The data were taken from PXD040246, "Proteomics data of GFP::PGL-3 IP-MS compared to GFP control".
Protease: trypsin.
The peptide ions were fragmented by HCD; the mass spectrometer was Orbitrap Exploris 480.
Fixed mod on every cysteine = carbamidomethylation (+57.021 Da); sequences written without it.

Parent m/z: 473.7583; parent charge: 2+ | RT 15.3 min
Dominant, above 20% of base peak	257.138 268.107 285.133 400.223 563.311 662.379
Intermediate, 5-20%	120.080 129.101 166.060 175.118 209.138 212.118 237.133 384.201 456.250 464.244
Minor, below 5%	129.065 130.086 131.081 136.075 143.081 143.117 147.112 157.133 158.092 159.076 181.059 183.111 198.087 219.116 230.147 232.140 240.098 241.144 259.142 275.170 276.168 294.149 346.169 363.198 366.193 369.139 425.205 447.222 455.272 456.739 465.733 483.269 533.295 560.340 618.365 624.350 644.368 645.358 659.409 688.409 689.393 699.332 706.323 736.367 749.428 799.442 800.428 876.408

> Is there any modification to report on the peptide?
None.

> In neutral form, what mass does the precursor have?
945.502 Da [(m/z − 1.00728) × 2].

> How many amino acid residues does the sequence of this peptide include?
Peptide length = 8 residues.

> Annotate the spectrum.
[(175.118, "y1"), (276.168, "y2"), (363.198, "y3"), (464.244, "y4"), (563.311, "y5"), (662.379, "y6"), (799.442, "y7"), (400.223, "y7++"), (285.133, "b2"), (384.201, "b3"), (483.269, "b4"), (158.092, "y1-NH3"), (259.142, "y2-NH3"), (346.169, "y3-NH3"), (447.222, "y4-NH3"), (644.368, "y6-H2O"), (645.358, "y6-NH3"), (366.193, "b3-H2O"), (257.138, "a2"), (455.272, "a4"), (209.138, "int(HV-CO)"), (237.133, "int(HV)"), (120.080, "imm. F")]

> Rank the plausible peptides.
FHVVTSTR
Probability: 0.99
Also possible: none